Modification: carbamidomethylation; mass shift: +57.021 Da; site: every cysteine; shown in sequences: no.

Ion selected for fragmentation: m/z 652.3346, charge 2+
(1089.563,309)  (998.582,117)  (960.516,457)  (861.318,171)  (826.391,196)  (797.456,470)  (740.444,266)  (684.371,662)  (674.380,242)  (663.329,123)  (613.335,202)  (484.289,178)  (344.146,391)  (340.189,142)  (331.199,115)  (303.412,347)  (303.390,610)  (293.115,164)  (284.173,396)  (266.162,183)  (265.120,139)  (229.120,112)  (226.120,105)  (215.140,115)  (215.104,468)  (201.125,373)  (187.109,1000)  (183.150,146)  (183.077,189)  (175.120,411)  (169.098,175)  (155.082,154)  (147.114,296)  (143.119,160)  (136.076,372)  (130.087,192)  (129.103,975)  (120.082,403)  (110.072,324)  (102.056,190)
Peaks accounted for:
| m/z | ion |
|---|---|
| 147.11 | y1 |
| 284.17 | y2 |
| 484.29 | y4 |
| 613.34 | y5 |
| 684.37 | y6 |
| 797.46 | y7 |
| 960.52 | y8 |
| 1089.56 | y9 |
| 215.10 | b2 |
| 344.15 | b3 |
| 129.10 | y1-18 |
| 130.09 | y1-17 |
| 266.16 | y2-18 |
| 187.11 | a2 |
| 201.13 | internal-SI |
| 229.12 | internal-VE |
| 265.12 | internal-EY-28 |
| 293.12 | internal-EY |
| 102.06 | immonium E |
| 110.07 | immonium H |
| 136.08 | immonium Y |
Top candidate: N(deam)VEYLAESIHK, fairly high
Precursor error: +6.9 ppm
Explained intensity: 65%
Bond coverage: 8 of 10

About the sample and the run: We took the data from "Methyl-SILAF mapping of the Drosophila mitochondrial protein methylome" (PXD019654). The analysed material came from Drosophila melanogaster. Enzymatic digestion was performed using trypsin. The technique used to fragment the peptides was HCD.